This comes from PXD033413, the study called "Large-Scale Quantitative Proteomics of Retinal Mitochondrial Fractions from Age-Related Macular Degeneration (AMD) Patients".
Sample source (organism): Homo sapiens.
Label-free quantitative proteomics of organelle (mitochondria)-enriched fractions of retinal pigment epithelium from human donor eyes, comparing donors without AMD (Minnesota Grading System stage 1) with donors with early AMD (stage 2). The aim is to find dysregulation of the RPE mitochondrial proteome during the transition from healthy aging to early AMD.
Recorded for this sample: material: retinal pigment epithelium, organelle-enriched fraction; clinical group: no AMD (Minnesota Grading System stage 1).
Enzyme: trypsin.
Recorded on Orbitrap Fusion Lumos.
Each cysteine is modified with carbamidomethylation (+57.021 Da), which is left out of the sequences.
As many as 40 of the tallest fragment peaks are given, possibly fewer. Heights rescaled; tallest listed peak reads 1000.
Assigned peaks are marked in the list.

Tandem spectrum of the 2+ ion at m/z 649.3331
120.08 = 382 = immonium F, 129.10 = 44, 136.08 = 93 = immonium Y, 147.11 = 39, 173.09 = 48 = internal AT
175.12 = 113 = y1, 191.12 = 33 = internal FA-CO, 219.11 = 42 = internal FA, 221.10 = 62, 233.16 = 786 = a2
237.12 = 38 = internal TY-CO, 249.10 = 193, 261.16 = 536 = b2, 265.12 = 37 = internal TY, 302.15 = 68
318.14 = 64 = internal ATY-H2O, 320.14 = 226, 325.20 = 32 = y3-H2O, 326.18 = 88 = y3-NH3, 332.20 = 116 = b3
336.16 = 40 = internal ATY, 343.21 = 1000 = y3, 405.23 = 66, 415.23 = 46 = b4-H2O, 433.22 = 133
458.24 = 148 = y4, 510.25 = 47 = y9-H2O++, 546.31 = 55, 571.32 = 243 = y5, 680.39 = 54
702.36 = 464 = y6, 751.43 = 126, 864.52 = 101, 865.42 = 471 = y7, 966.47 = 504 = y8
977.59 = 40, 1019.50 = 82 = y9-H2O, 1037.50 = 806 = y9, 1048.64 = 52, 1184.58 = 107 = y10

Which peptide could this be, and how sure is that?
LFATYMLDPAR
Confidence: very high, 99%

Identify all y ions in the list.
y1, y3, y4, y5, y6, y7, y8, y9 and y10.

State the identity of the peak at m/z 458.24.
m/z 458.24 is assigned as y4, that is, the last 4 residues (DPAR), charge 1+.